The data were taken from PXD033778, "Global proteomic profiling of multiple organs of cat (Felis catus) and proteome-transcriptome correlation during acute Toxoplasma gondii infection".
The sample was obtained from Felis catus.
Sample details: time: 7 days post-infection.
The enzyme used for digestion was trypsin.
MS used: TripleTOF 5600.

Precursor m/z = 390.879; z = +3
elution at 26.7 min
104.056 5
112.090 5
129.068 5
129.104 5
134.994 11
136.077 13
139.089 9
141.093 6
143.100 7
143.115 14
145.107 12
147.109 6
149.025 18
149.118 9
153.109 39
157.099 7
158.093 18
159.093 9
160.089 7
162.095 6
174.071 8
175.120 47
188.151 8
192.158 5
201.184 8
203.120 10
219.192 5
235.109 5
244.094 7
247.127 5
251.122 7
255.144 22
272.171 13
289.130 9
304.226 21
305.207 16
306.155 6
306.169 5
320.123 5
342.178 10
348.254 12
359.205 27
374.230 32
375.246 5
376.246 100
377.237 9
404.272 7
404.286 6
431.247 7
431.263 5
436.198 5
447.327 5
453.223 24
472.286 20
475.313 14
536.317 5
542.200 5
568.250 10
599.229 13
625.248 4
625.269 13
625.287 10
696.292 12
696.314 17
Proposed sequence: [iTRAQ8plex]-AVAGDFMR [near certain, 99%]
Matched intensity: 29%
Bond coverage: 6 of 7
Protein's organism: Felis catus
Neutral mass: 1169.615 Da
Matched peaks: 376.246 (b1) | 453.223 (y3) | 158.093 (y1-NH3) | 305.207 (intact tag) | 475.313 (b2) | 625.269 (y5) | 348.254 (a1) | 568.250 (y4) | 289.130 (y2-NH3) | 306.155 (y2) | 436.198 (y3-NH3) | 320.123 (internal-GDF)